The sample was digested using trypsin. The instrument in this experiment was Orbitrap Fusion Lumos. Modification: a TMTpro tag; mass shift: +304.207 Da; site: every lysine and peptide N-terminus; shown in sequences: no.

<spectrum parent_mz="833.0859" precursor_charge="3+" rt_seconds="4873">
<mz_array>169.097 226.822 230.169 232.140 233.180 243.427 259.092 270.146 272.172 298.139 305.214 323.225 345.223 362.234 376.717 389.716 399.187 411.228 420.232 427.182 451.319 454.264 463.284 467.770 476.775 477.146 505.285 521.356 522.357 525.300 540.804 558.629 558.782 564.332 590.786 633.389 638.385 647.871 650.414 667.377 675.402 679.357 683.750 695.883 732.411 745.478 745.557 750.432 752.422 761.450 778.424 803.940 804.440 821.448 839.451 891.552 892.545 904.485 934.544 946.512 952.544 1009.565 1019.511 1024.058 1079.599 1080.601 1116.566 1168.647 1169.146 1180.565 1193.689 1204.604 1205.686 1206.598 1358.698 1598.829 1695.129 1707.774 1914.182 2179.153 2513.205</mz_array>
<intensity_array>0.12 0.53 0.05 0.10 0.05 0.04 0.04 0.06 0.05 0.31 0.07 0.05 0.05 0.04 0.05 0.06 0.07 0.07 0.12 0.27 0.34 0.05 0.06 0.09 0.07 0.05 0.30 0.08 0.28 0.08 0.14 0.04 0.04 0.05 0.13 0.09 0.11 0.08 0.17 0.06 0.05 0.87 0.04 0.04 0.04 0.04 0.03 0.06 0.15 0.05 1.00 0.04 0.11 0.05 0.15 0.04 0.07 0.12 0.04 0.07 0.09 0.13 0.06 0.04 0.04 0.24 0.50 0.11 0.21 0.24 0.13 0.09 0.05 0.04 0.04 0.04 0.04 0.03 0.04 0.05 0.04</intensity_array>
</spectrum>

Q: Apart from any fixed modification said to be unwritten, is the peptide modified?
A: Yes, it has oxidation on M15.

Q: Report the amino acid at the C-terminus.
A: The residue is arginine (R).

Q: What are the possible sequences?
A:
#1 SATDVPAEELPDSEM(ox)FLLGR | very high

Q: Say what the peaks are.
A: 232.140 is y2, 345.223 is y3, 752.422 is y6, 1180.565 is y10, 590.786 is y10^2, 463.284 is b2, 564.332 is b3, 679.357 is b4, 778.424 is b5, 946.512 is b7, 1204.604 is b9, 904.485 is y8-CH4SO, 1019.511 is y9-CH4SO, 1116.566 is y10-CH4SO, 1358.698 is y12-CH4SO, 750.432 is a5, 298.139 is int. PAE, 427.182 is int. PAEE, 305.214 is intact tag

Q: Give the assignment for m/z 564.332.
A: m/z 564.332 = b3; the first 3 residues (SAT), charge 1+.

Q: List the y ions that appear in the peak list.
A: y2, y3, y6 and y10.

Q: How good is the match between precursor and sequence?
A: Expected m/z 833.0866; deviation -0.8 ppm.